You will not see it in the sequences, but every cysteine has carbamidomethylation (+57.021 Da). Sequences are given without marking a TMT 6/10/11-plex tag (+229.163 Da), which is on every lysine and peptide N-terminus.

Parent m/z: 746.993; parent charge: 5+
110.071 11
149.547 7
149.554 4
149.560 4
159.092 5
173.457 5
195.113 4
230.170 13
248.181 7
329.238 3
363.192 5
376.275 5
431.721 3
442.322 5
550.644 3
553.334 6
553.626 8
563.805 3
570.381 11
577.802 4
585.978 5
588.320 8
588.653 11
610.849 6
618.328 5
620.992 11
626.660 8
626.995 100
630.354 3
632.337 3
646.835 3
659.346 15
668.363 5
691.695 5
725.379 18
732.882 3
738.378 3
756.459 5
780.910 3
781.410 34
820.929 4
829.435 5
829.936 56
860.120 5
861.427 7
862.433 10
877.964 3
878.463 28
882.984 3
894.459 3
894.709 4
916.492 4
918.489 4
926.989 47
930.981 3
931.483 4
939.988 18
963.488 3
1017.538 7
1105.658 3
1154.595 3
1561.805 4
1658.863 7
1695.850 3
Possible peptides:
1. VIQWCTHHKDDPPPPEDDENKEK, probability 99%
Intensity explained: 80%; Cleavages seen: 17 of 22; Protein match: S-phase kinase-associated protein 1 (SKP1, P63208); Taxon: Homo sapiens; Neutral mass: 3729.929 Da; Stretches of unproven order: H8-D10, E19-E22
Peak identities: 627.00 b11^3, 829.94 y10^2, 926.99 y12^2, 781.41 y9^2, 878.46 y11^2, 939.99 b11^2, 725.38 internal HKDD, 659.35 b12^3, 230.17 tag ion, 570.38 b3, 110.07 imm(H), 588.65 b10^3, 588.32 internal KDD, 553.63 y10^3, 1658.86 y10, 1017.54 b6, 610.85 y6^2, 553.33 y5^2, 585.98 y11^3, 691.70 b13^3, 618.33 y12^3, 668.36 y7^2, 756.46 b4, 376.28 y1, 442.32 b2, 159.09 imm(W), 916.49 b5, 1561.81 y9, 195.11 internal PP, 931.48 b11-NH3^2, 577.80 b7^2, 820.93 y10-H2O^2, 329.24 b1, 732.88 y8^2, 1154.60 b7, 930.98 b11-H2O^2, 1105.66 y5

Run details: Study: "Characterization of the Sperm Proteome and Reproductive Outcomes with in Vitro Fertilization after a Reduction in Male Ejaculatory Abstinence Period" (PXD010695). Organism(s): Homo sapiens. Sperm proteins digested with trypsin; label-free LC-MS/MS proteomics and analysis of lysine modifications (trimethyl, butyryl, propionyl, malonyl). Recorded for this sample: material: sperm from semen; clinical group: normal. The proteins underwent trypsin digestion. Run on Orbitrap Fusion, fragmented with HCD.